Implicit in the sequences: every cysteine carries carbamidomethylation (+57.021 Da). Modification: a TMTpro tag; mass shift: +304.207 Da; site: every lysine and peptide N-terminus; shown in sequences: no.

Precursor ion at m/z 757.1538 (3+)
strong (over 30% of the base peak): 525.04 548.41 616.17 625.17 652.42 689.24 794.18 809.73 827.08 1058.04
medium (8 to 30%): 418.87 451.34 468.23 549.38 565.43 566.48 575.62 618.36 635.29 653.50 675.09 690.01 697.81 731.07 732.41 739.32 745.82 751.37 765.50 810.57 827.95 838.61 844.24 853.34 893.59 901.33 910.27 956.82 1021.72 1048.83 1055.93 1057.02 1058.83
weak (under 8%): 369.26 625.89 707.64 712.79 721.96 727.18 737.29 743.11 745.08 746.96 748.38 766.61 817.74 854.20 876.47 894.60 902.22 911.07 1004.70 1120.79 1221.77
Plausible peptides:
  KVVITVQQLSNK (prob. 0.99)
Mods: only the fixed ones | Calculated monoisotopic mass: 2268.4351 Da | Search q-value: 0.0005 | Protein: Rab GTPase-activating protein 1-like (RABGAP1L, Q5R372) | Location: 312-323 | Precursor neutral mass: 2268.440 Da
Fragment assignments:
b1++: 369.26
b2++: 418.87
y1: 451.34
b4++: 525.04
y2-NH3: 548.41
y2-NH3 isotope: 549.38
y2: 565.43
b5++: 575.62
b6-H2O++: 616.17
b6++: 625.17
y3: 652.42
y3 isotope: 653.50
b7++: 689.24
parent-H2O+++: 751.37
y4: 765.50
y4 isotope: 766.61
b9++: 809.73
b10-H2O++: 844.24
b10++: 853.34
y5-NH3: 876.47
y5: 893.59
y5 isotope: 894.60
b11-H2O++: 901.33
b11++: 910.27
y6-NH3: 1004.70
y6: 1021.72
b4: 1048.83
y7: 1120.79
y8: 1221.77

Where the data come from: The sample was taken from Homo sapiens. Biotin labeling (500 µM, 1 h), streptavidin pulldown, on-bead trypsin digestion, TMT10plex labeling, high-pH reversed-phase fractionation into 8 fractions; nano-LC C18 on Orbitrap Fusion with multinotch SPS-MS3; Proteome Discoverer 2.4. Sample conditions: strain: HEK293A; material: cells; extract: streptavidin pulldown of biotinylated proteins; multiplexed conditions: Galphaq(Q209L)-TurboID, Galphaq(wild type)-TurboID, TurboID-CaaX control. Enzyme: trypsin. Which instrument and fragmentation? Orbitrap Fusion and CID. Fragments were measured at unit resolution, so match them within 0.5 m/z.